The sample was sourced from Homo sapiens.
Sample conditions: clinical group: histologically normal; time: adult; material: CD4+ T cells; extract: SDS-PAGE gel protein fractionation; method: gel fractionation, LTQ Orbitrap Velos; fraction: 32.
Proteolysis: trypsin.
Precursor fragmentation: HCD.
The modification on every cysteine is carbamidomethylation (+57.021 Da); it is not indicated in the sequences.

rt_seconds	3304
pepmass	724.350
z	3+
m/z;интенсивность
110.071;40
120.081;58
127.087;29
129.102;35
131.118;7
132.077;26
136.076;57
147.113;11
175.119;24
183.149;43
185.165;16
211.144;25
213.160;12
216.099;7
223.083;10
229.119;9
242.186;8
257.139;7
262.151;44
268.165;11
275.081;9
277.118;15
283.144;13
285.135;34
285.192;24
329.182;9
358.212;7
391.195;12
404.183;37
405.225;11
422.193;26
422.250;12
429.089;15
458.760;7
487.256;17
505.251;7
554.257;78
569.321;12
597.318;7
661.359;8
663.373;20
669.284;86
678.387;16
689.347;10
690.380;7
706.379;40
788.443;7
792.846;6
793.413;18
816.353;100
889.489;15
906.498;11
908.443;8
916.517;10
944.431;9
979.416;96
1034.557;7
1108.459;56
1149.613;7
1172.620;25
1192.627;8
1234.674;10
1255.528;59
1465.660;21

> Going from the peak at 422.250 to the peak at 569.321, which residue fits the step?
That is a gap of 147.071, so it matches phenylalanine (F) (residue mass 147.068).

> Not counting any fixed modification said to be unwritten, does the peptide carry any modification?
Yes. The peptide carries the following: carbamylation on the N-terminus.

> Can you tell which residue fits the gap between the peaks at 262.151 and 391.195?
Subtraction gives 129.044, which matches the residue mass of glutamate (E) (129.043).

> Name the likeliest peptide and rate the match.
  [Carbamyl]-LKHFHPLFEYFDYESR	near certain

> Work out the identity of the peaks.
ion	m/z
y6	816.353
y7	979.416
y5	669.284
y4	554.257
y9	1255.528
imm. F	120.081
imm. Y	136.076
y8	1108.459
y2	262.151
int. PL-CO	183.149
imm. H	110.071
b5	706.379
a1	129.102
int. HF	285.135
int. HFH	422.193
int. PL	211.144
b2	285.192
y1	175.119
y11	1465.660
int. PLFE	487.256
a5	678.387
int. FE	277.118
y3	391.195
b3	422.250
b4	569.321
b3-NH3	405.225
b2-NH3	268.165
b5-NH3	689.347
b7	916.517
b9	1192.627
b7++	458.760
int. HF-CO	257.139
int. PLF	358.212

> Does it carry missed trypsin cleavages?
1, after K2.

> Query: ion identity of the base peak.
That's y6 at m/z 816.353, in other words the last 6 residues (FDYESR), charge 1+.

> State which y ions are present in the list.
y1, y2, y3, y4, y5, y6, y7, y8, y9 and y11.